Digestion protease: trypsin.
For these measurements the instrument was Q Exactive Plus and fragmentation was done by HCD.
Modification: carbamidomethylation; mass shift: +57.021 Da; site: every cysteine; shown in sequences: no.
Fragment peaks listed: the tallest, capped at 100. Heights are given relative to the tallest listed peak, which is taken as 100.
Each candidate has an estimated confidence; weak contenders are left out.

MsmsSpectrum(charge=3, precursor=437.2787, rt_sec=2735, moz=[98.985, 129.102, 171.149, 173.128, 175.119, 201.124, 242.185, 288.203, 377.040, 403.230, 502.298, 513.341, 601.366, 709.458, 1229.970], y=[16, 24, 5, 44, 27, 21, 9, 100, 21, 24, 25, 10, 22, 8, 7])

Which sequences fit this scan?
SLLKAPVVVDLR
Est. probability: 0.99

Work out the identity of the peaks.
m/z 173.13: a2
m/z 175.12: y1
m/z 201.12: b2
m/z 242.19: int(LK)
m/z 288.20: y2
m/z 403.23: y3
m/z 502.30: y4
m/z 513.34: b5
m/z 601.37: y5
m/z 709.46: b7

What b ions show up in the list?
b2, b5 and b7.

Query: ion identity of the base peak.
m/z 288.203 is labelled y2, which refers to the last 2 residues (LR), charge 1+.

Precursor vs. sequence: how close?
By calculation the m/z is 437.2783, which means an error of +1.0 ppm.